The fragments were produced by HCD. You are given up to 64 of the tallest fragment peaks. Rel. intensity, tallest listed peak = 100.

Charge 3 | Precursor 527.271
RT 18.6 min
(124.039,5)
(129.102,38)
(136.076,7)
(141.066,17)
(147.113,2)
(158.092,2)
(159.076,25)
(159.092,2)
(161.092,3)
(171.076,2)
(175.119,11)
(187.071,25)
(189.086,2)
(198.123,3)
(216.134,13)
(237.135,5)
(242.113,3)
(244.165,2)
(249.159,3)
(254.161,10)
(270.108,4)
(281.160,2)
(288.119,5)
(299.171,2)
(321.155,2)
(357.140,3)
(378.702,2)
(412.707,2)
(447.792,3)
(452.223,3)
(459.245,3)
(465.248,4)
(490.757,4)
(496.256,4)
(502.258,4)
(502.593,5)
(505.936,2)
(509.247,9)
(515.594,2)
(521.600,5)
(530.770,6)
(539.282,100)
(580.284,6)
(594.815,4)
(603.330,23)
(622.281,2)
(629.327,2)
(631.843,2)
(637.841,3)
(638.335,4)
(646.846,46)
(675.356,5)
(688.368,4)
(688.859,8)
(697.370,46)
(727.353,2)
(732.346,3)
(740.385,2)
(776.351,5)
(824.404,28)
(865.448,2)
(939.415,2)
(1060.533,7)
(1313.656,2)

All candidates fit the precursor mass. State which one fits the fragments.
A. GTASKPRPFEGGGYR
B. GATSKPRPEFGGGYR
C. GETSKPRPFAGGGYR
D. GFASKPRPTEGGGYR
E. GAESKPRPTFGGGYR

Option C. Match counts for b and y ions: 4 for A, 3 for B, 15 for C, 4 for D and 3 for E.

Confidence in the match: 0.99
Identified fragments:
mz,ion
539.282,y10(2+)
646.846,y12(2+)
697.370,y13(2+)
824.404,y8
187.071,b2
159.076,a2
603.330,y11(2+)
216.134,SK internal
175.119,y1
254.161,PR internal
509.247,y5
688.859,y13-NH3(2+)
1060.533,y10-NH3
136.076,imm. Y
580.284,y6
530.770,y10-NH3(2+)
521.600,precursor-NH3(3+)
288.119,b3
465.248,y13(3+)
490.757,y9(2+)
270.108,b3-H2O
638.335,y12-NH3(2+)
594.815,y11-NH3(2+)
688.368,y13-H2O(2+)
452.223,y4
357.140,b4-H2O
637.841,y12-H2O(2+)
161.092,TS-CO internal
198.123,SK-H2O internal
321.155,y2-NH3
412.707,y8(2+)
171.076,TS-H2O internal
727.353,y7
158.092,y1-NH3
378.702,b7(2+)
189.086,TS internal